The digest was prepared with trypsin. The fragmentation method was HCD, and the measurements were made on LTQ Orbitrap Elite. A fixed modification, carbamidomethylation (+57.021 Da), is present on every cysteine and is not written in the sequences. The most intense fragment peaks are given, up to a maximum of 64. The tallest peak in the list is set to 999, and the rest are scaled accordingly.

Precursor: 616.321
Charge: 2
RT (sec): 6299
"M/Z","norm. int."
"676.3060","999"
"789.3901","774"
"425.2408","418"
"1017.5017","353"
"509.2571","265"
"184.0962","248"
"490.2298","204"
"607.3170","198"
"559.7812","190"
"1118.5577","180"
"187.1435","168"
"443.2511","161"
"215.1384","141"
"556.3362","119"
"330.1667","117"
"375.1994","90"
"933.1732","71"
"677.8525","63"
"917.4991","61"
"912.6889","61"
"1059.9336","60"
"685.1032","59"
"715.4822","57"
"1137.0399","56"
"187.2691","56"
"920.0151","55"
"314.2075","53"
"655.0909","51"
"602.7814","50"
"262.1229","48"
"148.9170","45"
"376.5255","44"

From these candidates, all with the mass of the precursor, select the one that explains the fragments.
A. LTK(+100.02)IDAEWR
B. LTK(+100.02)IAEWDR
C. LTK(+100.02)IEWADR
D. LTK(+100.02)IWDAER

The peptide is LTK(+100.02)IWDAER (D).

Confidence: 99%
Assignments:
| m/z | ion |
|---|---|
| 187.1435 | a2 |
| 215.1384 | b2 |
| 330.1667 | internal TK(+100.02) |
| 375.1994 | y3 |
| 425.2408 | b3-H2O |
| 443.2511 | b3 |
| 490.2298 | y4 |
| 509.2571 | y7^2+ |
| 556.3362 | b4 |
| 559.7812 | y8^2+ |
| 607.3170 | precursor-H2O^2+ |
| 676.3060 | y5 |
| 789.3901 | y6 |
| 1017.5017 | y7 |
| 1118.5577 | y8 |